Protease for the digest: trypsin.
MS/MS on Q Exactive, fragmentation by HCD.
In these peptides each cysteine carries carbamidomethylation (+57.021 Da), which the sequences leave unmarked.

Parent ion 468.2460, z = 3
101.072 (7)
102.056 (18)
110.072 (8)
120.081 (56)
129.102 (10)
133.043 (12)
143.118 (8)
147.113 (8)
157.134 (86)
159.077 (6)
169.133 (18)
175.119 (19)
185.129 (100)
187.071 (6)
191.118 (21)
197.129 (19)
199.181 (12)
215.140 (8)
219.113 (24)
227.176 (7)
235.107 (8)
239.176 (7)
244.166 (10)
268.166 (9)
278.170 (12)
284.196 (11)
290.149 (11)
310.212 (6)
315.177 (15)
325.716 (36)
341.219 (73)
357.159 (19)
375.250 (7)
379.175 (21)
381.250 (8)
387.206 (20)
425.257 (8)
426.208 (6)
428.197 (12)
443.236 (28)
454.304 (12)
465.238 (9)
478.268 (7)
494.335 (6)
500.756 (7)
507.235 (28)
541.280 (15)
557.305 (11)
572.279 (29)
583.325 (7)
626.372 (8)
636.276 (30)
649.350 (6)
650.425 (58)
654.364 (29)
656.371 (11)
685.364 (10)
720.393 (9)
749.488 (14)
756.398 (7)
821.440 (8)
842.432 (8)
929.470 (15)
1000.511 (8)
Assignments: y1 = 175.119 | y3 = 379.175 | y4 = 507.235 | y5 = 636.276 | b2 = 227.176 | b3 = 387.206 | b5 = 583.325 | b6 = 654.364 | y3-64 = 315.177 | y4-64 = 443.236 | y5-64 = 572.279 | y6-64 = 685.364 | y7-64 = 756.398 | a2 = 199.181 | a6 = 626.372 | immonium Q = 101.072 | immonium E = 102.056 | immonium C(cam) = 133.043
Best hit: LICPVAIEQGM[Oxidation]R
Match confidence: confident, 99%
PTMs: oxidation on M11 | Formula: C59H103N17O18S2 | Mass error: +3.8 ppm | Matched intensity: 27% | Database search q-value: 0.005 | Termini: one end was not made by the enzyme